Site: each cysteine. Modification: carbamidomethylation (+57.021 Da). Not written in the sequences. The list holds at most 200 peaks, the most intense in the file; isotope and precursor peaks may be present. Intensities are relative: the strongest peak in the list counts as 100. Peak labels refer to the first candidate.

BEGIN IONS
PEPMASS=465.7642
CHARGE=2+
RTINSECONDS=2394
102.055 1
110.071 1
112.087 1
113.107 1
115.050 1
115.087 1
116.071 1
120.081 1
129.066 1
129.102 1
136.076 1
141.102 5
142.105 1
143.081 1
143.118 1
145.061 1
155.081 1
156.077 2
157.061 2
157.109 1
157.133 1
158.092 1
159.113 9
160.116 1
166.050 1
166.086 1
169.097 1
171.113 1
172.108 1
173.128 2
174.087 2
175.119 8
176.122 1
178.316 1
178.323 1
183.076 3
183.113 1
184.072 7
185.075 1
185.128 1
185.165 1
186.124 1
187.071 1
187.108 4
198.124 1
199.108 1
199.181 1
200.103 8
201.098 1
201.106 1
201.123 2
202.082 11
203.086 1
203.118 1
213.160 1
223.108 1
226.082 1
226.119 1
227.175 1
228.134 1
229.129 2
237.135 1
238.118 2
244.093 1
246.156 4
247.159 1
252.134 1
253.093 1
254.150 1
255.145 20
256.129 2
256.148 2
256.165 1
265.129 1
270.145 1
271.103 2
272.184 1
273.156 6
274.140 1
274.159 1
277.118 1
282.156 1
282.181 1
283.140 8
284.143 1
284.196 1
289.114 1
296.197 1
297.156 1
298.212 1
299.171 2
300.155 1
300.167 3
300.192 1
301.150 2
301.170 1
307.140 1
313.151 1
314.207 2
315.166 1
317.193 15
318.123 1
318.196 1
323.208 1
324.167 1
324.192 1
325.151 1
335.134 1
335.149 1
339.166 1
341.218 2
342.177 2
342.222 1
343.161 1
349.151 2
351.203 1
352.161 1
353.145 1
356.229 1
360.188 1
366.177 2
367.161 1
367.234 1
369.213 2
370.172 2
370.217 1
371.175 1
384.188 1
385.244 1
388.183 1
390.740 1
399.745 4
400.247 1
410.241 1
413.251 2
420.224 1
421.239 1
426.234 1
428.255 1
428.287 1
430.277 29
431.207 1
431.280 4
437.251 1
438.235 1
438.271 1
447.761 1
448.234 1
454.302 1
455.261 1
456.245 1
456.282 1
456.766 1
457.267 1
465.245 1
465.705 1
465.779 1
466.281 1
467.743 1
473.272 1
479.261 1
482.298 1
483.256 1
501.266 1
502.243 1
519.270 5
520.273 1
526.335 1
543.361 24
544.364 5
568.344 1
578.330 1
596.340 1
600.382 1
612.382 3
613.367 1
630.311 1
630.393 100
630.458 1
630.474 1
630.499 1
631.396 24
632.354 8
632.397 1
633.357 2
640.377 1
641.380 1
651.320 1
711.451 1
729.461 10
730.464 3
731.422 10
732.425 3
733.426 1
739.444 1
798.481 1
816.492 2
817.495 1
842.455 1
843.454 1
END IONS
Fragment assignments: y(1) 175.119 | y(2) 335.149 | y(3) 448.234 | y(4) 519.270 | y(5) 632.354 | y(6) 731.422 | b(2) 200.103 | b(3) 299.171 | y(1)-H2O 157.109 | y(1)-NH3 158.092 | y(2)-NH3 318.123 | y(3)-NH3 431.207 | y(4)-NH3 502.243 | y(7)-NH3 842.455 | b(2)-NH3 183.076 | a(2) 172.108 | imm R-NH3 112.087 | y(1) iso1 176.122 | b(2) iso1 201.106 | y(4) iso1 520.273 | y(5) iso1 633.357 | y(6) iso1 732.425 | y(6) iso2 733.426 | y(7)-NH3 iso1 843.454
Peptide matches:
* AQVLALCR (0.90)
Modified residues: only the fixed ones
Chemical formula: C39H71N13O11S
Monoisotopic mass: 929.5117 Da
Observed mass: 929.514 Da
Order not shown by the fragments: A1-Q2
Probable second peptide in the scan: GGSVSLLAAR, charge 2, m/z 465.77; its peaks: b(2) 115.050 | b(3) 202.082 | y(2) 246.156 | b(4) 301.150 | y(3) 317.193 | b(5) 388.183 | y(4) 430.277 | b(6) 501.266 | y(5) 543.361 | y(6) 630.393 | y(7) 729.461 | y(8) 816.492

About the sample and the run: Sample details: organism: Homo sapiens; method: Orbitrap Fusion Lumos, trypsin digest, EThcD. Peptides were generated by digestion with trypsin. Fragmentation was done with HCD.